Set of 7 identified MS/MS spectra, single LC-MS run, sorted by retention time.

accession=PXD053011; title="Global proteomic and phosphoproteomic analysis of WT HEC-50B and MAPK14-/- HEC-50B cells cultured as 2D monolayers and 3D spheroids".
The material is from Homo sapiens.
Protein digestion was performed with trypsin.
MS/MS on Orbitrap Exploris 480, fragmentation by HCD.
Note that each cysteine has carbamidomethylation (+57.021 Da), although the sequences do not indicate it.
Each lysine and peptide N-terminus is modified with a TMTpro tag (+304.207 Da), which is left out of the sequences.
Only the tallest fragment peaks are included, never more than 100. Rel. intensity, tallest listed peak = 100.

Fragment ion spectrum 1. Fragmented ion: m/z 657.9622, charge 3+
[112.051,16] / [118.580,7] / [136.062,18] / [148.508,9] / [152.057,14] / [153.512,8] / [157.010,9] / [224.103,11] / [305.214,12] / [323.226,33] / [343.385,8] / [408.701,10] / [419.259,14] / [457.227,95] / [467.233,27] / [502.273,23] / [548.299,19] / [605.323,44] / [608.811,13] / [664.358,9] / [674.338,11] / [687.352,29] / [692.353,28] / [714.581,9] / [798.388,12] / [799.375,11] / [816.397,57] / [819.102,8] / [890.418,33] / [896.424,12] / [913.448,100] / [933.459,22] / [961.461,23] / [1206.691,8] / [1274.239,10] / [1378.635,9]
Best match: NEGSES[+79.9663]APEGQAQQR
Confidence: 95%
Chemical formula: C69[13C]7H124N23[15N]2O34P; Protein match: Y-box-binding protein 1 (YBX1, P67809); Taxon: Homo sapiens
What each peak is: y4 (502.273); y6 (687.352); y7 (816.397); y7 2+ (408.701); y8 (913.448); y8 2+ (457.227); b1 (419.259); b2 (548.299); b3 (605.323); b4 (692.353); y7-H2O (798.388); y7-NH3 (799.375); y8-NH3 (896.424); b4-H2O (674.338); b6-H3PO4 (890.418); b7-H3PO4 (961.461); a4 (664.358); tag ion (305.214)

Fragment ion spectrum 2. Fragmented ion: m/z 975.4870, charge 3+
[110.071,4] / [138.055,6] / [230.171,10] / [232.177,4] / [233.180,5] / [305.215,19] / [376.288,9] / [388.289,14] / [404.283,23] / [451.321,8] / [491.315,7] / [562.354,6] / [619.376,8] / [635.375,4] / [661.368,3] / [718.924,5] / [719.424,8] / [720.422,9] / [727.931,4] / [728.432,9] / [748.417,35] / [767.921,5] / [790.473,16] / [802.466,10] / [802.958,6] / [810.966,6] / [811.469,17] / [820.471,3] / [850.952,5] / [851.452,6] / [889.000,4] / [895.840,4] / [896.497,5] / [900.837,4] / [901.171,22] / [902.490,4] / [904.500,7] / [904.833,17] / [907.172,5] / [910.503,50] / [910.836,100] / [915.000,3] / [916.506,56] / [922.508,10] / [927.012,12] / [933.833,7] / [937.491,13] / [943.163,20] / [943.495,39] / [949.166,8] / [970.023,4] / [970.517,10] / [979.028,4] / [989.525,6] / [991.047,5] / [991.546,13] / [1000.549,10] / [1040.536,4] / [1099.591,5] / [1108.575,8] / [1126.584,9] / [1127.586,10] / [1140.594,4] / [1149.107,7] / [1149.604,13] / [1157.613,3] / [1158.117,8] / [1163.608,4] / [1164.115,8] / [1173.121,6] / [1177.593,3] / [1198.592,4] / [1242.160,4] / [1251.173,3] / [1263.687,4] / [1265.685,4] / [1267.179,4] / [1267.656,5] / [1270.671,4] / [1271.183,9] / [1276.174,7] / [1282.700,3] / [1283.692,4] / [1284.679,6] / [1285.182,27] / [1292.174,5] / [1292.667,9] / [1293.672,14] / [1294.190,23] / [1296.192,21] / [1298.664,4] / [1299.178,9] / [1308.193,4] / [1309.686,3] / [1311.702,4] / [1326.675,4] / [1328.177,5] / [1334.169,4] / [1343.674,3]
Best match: VSAGEPGSHPS[+79.9663]PAPRRS[+79.9663]PAGNK
Confidence: 99%
Chemical formula: C106[13C]14H198N34[15N]4O42P2; Protein match: FERM, ARHGEF and pleckstrin domain-containing protein 1 (FARP1, Q9Y4F1); Taxon: Homo sapiens
What each peak is: y1 (451.321); y5 (790.473); y11 2+ (767.921); b1 (404.283); b2 (491.315); b3 (562.354); b4 (619.376); b5 (748.417); b7 (902.490); b8 (989.525); b9 (1126.584); y11-H3PO4 2+ (718.924); y13-H3PO4 2+ (850.952); b9-H2O (1108.575); b11-H3PO4 (1292.667); a1 (376.288); a5 (720.422); Imm-H (110.071); tag ion (305.215); y11-H3PO4 2+ isotope (719.424); y13-H3PO4 2+ isotope (851.452); b9 isotope (1127.586); b11-H3PO4 isotope (1293.672)

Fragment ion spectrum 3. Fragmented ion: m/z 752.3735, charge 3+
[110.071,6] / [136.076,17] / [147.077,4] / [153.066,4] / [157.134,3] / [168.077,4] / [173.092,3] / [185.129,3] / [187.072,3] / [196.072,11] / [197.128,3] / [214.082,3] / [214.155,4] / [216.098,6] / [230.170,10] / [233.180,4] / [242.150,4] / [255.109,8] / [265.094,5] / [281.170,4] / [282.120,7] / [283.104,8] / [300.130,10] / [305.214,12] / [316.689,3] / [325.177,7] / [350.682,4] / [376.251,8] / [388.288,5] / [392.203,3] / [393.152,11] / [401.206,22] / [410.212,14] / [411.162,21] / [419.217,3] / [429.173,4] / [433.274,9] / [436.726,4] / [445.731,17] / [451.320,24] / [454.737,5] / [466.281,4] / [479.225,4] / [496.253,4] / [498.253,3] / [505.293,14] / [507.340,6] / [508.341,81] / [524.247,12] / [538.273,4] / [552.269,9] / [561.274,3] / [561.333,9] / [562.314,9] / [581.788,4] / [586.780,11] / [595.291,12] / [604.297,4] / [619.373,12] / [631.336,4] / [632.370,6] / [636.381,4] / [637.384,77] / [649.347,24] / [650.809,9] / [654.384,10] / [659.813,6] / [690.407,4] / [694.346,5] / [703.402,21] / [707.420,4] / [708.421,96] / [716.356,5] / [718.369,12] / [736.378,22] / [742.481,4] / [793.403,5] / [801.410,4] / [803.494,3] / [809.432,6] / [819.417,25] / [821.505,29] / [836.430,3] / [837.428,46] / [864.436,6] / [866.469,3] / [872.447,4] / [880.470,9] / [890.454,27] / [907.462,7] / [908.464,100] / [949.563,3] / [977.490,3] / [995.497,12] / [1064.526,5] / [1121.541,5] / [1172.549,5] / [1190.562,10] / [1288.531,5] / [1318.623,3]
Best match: AEGSSTASS[+79.9663]GSQLAEGK
Confidence: 90%
Could also be: AEGSSTASSGS[+79.9663]QLAEGK, 5%
Chemical formula: C77[13C]14H154N21[15N]4O38P; Protein match: Constitutive coactivator of PPAR-gamma-like protein 1 (FAM120A, Q9NZB2); Taxon: Homo sapiens
What each peak is, assuming the first: y1 (451.320); y2 (508.341); y3 (637.384); y4 (708.421); y5 (821.505); y6 (949.563); b1 (376.251); b2 (505.293); b3 (562.314); b4 (649.347); b5 (736.378); b6 (837.428); b7 (908.464); b8 (995.497); y3-H2O (619.373); y4-H2O (690.407); y5-H2O (803.494); y6-H2O 2+ (466.281); b4-H2O (631.336); b5-H2O (718.369); b6-H2O (819.417); b7-H2O (890.454); b8-H2O (977.490); b9-H3PO4 (1064.526); b10-H3PO4 (1121.541); b11-H2O (1288.531); a6 (809.432); a7 (880.470); internal LA-CO (157.134); internal TA (173.092); internal LA (185.129); internal EG (187.072); internal QL-CO (214.155); internal SQ (216.098); internal QL (242.150); tag ion (305.214)

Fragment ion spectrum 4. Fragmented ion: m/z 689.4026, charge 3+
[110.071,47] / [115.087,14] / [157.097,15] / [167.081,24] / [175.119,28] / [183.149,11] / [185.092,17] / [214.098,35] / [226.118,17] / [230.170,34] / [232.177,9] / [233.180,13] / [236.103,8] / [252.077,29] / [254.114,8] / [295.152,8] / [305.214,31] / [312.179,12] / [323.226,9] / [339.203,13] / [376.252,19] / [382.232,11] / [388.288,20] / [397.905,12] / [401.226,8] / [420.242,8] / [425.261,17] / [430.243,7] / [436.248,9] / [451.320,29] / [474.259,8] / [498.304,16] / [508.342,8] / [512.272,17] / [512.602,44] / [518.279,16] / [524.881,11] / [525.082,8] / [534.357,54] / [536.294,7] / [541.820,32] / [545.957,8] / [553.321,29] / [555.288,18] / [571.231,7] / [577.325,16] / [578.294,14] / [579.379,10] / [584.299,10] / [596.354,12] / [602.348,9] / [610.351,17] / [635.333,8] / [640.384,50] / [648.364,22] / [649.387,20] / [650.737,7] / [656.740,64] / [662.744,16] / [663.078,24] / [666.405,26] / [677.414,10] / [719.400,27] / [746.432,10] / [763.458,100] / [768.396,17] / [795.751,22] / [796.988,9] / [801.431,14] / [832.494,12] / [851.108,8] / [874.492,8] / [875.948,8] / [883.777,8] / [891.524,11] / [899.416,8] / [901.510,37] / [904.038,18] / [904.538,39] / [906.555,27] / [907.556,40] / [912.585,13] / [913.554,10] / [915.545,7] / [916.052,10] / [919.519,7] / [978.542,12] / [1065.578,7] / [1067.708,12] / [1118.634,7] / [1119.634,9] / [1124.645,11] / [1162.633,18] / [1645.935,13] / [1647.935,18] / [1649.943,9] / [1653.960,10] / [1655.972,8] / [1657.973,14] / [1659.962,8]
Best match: AGGSAALS[+79.9663]PSKK
Confidence: 99%
Chemical formula: C69[13C]21H156N17[15N]6O28P; Protein match: Histone H1.10 (H1-10, Q92522); Taxon: Homo sapiens
What each peak is: y1 (451.320); y4 (1067.708); y4 2+ (534.357); b1 (376.252); b4 (577.325); b5 (648.364); b6 (719.400); y11-H3PO4 2+ (796.988); b8-H3PO4 (901.510); precursor-H3PO4 3+ (656.740); tag ion (305.214)

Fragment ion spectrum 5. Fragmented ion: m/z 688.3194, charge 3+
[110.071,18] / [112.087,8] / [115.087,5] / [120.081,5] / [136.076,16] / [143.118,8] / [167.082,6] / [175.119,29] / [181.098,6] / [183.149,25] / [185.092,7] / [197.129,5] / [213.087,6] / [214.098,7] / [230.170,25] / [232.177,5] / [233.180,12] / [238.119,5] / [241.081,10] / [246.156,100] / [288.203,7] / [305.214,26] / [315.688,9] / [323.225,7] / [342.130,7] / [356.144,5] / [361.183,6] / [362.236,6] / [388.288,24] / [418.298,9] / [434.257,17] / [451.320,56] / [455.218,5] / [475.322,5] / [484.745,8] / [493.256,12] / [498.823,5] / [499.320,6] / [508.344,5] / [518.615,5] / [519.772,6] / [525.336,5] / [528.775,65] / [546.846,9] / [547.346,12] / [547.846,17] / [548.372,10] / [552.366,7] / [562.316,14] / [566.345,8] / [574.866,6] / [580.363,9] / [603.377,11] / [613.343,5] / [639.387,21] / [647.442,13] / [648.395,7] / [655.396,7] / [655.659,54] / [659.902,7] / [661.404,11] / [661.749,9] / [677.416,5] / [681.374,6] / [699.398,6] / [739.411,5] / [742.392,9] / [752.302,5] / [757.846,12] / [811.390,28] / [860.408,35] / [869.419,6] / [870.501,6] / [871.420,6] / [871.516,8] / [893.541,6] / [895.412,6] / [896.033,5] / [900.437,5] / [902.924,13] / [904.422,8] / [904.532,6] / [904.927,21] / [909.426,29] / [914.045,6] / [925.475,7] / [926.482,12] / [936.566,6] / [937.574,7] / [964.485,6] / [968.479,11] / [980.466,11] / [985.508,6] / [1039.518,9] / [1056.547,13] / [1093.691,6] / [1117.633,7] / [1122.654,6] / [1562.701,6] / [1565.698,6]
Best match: EQYS[+79.9663]DAPEEIRDAR
Confidence: 99%
Chemical formula: C77[13C]7H133N22[15N]2O34P; Protein match: Neuroguidin (NGDN, Q8NEJ9); Taxon: Homo sapiens
What each peak is: y1 (175.119); y2 (246.156); y3 (361.183); y3 2+ (181.098); y5 2+ (315.688); y8 (985.508); y8 2+ (493.256); y9 (1056.547); y9 2+ (528.775); b1 (434.257); b2 (562.316); y5-NH3 (613.343); y7-NH3 (871.420); y8-NH3 (968.479); y8-NH3 2+ (484.745); y9-NH3 (1039.518); y9-H2O 2+ (519.772); b5-H3PO4 (909.426); b6-H3PO4 (980.466); b12-H3PO4 2+ (860.408); precursor-H3PO4 3+ (655.659); internal PEE (356.144); Imm-R-NH3 (112.087); Imm-Y (136.076); tag ion (305.214)

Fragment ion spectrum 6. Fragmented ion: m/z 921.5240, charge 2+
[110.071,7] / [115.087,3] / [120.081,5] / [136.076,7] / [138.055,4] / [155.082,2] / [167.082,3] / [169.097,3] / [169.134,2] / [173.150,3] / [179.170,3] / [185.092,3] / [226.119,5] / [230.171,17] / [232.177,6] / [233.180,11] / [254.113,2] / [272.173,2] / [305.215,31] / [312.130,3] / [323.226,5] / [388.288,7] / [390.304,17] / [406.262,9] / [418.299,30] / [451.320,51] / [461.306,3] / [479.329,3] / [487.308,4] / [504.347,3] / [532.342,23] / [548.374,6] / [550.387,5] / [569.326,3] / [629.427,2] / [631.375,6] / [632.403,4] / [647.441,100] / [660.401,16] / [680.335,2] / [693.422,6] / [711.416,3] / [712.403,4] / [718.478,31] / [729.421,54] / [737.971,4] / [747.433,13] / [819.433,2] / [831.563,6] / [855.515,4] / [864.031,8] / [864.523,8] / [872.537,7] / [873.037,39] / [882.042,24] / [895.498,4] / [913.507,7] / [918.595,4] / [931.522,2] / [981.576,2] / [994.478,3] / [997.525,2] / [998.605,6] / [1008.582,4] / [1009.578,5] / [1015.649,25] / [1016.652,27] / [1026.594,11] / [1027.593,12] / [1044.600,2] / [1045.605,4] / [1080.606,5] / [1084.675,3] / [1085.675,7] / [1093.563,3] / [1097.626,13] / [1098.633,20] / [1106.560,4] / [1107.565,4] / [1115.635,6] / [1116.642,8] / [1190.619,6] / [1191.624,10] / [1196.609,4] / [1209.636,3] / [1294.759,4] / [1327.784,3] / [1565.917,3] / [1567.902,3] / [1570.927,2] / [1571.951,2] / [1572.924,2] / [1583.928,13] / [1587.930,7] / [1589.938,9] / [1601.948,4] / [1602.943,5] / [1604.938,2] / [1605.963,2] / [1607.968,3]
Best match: LNQS[+79.9663]PSLAPVK
Confidence: 99%
Chemical formula: C67[13C]14H139N16[15N]4O25P; Protein match: Activity-dependent neuroprotector homeobox protein (ADNP, Q9H2P0); Taxon: Homo sapiens
What each peak is: y1 (451.320); y2 (550.387); y3 (647.441); y4 (718.478); y5 (831.563); y6 (918.595); y7 (1015.649); b1 (418.299); b2 (532.342); b3 (660.401); y3-H2O (629.427); y8-H3PO4 (1084.675); b4-H3PO4 (729.421); b6-H3PO4 (913.507); b7-H3PO4 (1026.594); b7-H2O (1106.560); b8-H3PO4 (1097.626); a1 (390.304); a2 (504.347); a3 (632.403); precursor-H3PO4 2+ (872.537); internal PS-H2O (167.082); internal AP (169.097); internal PS (185.092); tag ion (305.215); y7 isotope (1016.652); b7-H3PO4 isotope (1027.593); b7-H2O isotope (1107.565)

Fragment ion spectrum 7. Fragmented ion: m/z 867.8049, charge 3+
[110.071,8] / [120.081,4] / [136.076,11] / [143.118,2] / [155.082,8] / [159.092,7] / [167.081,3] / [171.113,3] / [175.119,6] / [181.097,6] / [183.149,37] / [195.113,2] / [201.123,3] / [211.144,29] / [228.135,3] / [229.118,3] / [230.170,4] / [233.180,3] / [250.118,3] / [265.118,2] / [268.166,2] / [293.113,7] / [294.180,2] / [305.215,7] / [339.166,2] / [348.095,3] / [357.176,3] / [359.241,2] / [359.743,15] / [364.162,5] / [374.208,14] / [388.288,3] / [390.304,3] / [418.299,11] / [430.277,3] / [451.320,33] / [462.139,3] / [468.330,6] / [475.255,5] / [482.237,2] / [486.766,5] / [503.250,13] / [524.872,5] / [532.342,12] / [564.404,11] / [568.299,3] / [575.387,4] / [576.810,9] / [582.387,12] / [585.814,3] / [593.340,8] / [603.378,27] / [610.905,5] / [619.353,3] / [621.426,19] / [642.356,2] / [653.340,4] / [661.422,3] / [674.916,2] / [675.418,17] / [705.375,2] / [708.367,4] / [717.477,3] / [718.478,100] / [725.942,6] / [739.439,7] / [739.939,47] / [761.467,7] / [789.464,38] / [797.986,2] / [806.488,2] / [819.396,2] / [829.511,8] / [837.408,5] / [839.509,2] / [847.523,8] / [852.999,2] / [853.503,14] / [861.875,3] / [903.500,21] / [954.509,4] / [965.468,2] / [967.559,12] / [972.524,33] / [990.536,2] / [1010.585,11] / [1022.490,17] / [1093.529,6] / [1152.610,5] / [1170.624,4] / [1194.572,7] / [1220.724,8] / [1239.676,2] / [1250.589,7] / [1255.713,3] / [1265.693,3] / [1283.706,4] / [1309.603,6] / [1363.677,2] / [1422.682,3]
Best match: INAWNS[+79.9663]PTLPIYEPGLK
Confidence: 99%
Chemical formula: C106[13C]14H188N23[15N]4O34P; Protein match: UDP-glucose 6-dehydrogenase (UGDH, O60701); Taxon: Homo sapiens
What each peak is: y1 (451.320); y2 (564.404); y3 (621.426); y4 (718.478); y4 2+ (359.743); y5 (847.523); y6 (1010.585); y8 (1220.724); b1 (418.299); b2 (532.342); b3 (603.378); b4 (789.464); b5 (903.500); y5-H2O (829.511); b6-H3PO4 (972.524); b8-H3PO4 (1170.624); b8-H2O (1250.589); b9-H3PO4 (1283.706); b9-H2O (1363.677); a1 (390.304); a3 (575.387); a4 (761.467); internal GL-CO (143.118); internal PG (155.082); internal GL (171.113); internal LP-CO (183.149); internal LP (211.144); internal YE-CO (265.118); internal PGL (268.166); internal YE (293.113); internal PIY (374.208); internal PIYE (503.250); Imm-Y (136.076); Imm-W (159.092); tag ion (305.215)